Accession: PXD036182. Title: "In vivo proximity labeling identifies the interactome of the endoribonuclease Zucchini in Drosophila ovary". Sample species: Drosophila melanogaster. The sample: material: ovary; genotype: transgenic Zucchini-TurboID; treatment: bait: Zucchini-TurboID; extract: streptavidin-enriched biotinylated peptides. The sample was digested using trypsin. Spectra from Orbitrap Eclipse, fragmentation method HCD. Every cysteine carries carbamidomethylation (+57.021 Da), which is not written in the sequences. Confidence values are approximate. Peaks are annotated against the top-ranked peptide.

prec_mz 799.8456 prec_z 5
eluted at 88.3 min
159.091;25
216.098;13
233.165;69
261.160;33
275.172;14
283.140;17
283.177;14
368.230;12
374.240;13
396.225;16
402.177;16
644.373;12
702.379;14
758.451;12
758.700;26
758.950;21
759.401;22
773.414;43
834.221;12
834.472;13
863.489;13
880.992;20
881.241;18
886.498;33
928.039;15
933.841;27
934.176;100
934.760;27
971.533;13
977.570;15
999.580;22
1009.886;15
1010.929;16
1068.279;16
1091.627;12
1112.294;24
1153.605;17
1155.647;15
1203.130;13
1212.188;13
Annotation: 275.172 (y3); 374.240 (y4); 702.379 (y7); 773.414 (y8); 886.498 (y9); 999.580 (y10); 863.489 (y16++); 1155.647 (y21++); 1212.188 (y22++); 1010.929 (y28+++); 1068.279 (y30+++); 261.160 (b2); 233.165 (a2); 283.177 (int PGK); 402.177 (int NTW); 159.091 (W immonium)
Matches:
#1 IFNTWMGDPGKVLLLEEVVKVIQEEKLLANVDVAGK (good, 90%)
Matched intensity: 43%
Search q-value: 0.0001
Protein match: (S)-3-amino-2-methylpropionate transaminase (Gabat, Q8MYV0)
Protein positions: 365-400
Residues whose order the peaks leave open: I1-F2, N3-M6, G7-D8, P9-L14, E16-K20, V21-K26, N30-D32, A34-K36
Probable second peptide in the scan: APNLPLGKVCLQSLWRLFNNLDTASPLR/4 at m/z 799.19, with 283.140 (b3); 396.225 (b4); 644.373 (y6); 759.401 (y7)